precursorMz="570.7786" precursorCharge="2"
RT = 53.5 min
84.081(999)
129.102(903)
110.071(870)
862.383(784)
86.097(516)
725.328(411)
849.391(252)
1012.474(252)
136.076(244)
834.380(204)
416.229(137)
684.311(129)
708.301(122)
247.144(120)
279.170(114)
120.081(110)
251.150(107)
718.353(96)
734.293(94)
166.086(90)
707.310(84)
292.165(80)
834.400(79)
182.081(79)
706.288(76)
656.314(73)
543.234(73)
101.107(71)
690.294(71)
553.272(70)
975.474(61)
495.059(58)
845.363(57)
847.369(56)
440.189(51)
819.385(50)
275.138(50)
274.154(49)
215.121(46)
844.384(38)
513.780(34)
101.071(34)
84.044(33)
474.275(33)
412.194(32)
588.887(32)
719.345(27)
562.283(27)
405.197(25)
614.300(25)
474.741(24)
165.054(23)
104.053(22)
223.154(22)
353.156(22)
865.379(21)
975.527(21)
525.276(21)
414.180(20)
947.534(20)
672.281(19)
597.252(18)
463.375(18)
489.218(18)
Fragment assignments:
- imm(K-NH3), 84.08
- imm(H), 110.07
- b7, 862.38
- imm(L/I), 86.10
- b6, 725.33
- y7, 849.39
- imm(Y), 136.08
- y3, 416.23
- b6-NH3, 708.30
- y2, 279.17
- imm(F), 120.08
- int(HL), 251.15
- y6, 718.35
- y1, 166.09
- b2, 292.17
- a1, 101.11
- b8, 975.47
- b7-NH3, 845.36
- int(SSQH), 440.19
- b2-NH3, 275.14
- b2-H2O, 274.15
- b7-H2O, 844.38
- imm(Q), 101.07
- imm(Q-NH3), 84.04
- b3-H2O, 405.20
- imm(M), 104.05
- int(HL-CO), 223.15
- int(SQH), 353.16
First choice: KYMSSQHLF, probability 0.99
Calculated monoisotopic mass: 1139.5434 Da | Error: -0.6 ppm | Intensity explained: 65% | Bonds covered: 5 of 8 | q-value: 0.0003 | Protein match: Brefeldin A-inhibited guanine nucleotide-exchange protein 2 (ARFGEF2, Q9Y6D5) | Residues: 1604-1612 | Species: Homo sapiens | Measured neutral mass: 1139.543 Da | Order not shown by the fragments: K1-Y2, S4-Q6

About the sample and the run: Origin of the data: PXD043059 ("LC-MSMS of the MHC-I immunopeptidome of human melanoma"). The sample analysed here came from Homo sapiens. Sample details: extract: MHC class I immunoprecipitated peptides. Enzyme field: none; sample not digested. The instrument was orbitrap.